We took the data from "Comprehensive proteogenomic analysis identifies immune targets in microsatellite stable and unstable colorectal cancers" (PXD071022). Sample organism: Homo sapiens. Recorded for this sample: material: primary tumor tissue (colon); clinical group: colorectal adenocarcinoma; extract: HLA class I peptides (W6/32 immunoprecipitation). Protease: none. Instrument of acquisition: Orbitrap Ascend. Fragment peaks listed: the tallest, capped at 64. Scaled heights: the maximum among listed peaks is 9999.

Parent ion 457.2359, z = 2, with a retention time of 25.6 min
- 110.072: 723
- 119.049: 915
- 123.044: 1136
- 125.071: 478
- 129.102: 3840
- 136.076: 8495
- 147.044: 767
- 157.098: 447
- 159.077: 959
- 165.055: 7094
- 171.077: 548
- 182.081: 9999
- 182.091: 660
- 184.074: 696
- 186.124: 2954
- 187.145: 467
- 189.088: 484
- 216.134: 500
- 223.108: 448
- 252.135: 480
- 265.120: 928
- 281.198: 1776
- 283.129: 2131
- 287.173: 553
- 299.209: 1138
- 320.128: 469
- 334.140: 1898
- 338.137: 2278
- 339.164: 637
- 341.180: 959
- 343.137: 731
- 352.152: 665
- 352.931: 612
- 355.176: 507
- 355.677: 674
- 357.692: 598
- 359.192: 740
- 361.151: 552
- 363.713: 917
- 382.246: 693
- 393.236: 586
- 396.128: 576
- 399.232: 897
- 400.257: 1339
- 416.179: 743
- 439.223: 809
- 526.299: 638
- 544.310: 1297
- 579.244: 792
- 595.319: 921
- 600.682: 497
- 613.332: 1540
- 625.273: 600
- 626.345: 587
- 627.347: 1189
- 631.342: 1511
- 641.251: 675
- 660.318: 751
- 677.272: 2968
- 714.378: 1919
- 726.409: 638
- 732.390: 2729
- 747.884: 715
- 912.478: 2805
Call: SKKATDTY 55% or SKASTVGTY 5%
Another sequence also explains some of the peaks.
Identified fragments, taking the likeliest candidate: 182.081 is y_1 | 283.129 is y_2 | 216.134 is b_2 | 631.342 is b_6 | 732.390 is b_7 | 265.120 is y_2-H2O | 613.332 is b_6-H2O | 714.378 is b_7-H2O | 357.692 is b_7-H2O^2+ | 136.076 is imm(Y)